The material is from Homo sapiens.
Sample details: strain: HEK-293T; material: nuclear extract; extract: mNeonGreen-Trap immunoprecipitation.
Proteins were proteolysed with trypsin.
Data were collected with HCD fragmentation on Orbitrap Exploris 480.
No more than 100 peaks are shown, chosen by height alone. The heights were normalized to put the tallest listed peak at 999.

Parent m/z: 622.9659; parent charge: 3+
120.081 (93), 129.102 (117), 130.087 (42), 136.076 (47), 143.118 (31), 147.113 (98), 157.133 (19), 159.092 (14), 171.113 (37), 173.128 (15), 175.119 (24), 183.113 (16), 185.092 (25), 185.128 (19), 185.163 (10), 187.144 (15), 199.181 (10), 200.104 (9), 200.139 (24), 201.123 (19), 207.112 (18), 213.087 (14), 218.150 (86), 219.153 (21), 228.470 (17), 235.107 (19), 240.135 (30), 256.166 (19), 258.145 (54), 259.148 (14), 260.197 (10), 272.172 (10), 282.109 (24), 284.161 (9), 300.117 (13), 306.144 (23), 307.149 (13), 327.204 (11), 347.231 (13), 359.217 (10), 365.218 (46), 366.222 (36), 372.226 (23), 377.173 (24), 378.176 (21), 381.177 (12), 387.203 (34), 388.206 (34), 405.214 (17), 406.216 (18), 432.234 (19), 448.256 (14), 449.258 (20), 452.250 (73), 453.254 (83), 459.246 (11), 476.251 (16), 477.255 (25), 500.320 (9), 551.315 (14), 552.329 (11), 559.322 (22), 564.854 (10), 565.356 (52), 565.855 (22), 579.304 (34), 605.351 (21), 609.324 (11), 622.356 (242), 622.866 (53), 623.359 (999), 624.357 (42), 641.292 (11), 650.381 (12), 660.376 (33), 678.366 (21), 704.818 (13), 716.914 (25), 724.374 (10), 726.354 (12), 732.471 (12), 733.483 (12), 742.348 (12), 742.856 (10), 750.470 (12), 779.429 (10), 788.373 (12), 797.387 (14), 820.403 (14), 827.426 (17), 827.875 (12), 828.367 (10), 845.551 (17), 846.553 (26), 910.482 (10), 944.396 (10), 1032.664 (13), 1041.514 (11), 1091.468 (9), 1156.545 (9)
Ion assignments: 175.12 is y1; 207.11 is y3(2+); 726.35 is y6; 797.39 is y7; 910.48 is y8; 1041.51 is y9; 200.10 is b2; 579.30 is y5-18; 120.08 is imm F; 136.08 is imm Y
Plausible peptides:
- AQTSYGFAMLAESPHTR - strong, 90%
Modified residues: none | Monoisotopic mass: 1865.8730 Da | Precursor mass error: +1.5 ppm | Backbone bonds with an ion: 7 of 16 | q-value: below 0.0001 | Protein match: C2 calcium-dependent domain-containing protein 4C (C2CD4C, Q8TF44) | Protein positions: 144-160 | Observed mass: 1865.876 Da | Stretches of unproven order: A1-Q2, T3-A8, E12-P14, H15-T16